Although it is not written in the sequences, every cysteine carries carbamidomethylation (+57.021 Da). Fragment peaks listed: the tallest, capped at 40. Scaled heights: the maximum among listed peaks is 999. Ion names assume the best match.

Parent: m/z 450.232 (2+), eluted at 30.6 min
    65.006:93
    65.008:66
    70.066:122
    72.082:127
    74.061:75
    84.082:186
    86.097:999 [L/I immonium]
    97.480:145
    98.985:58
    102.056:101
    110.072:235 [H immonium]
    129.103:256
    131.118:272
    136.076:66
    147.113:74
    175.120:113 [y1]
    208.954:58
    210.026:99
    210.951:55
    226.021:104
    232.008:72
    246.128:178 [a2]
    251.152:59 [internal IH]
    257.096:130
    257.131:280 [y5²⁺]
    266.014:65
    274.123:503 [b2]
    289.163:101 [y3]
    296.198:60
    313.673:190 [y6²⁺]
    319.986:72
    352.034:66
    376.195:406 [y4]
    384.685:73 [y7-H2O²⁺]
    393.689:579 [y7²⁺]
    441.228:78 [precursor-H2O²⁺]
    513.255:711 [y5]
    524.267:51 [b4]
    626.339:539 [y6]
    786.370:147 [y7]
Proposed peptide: ICIHSGGR - 0.99
PTMs: only the fixed ones | Calculated monoisotopic mass: 898.4443 Da | Order not shown by the fragments: none

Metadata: The digestion used trypsin. The fragmentation method was HCD, and the measurements were made on Q Exactive.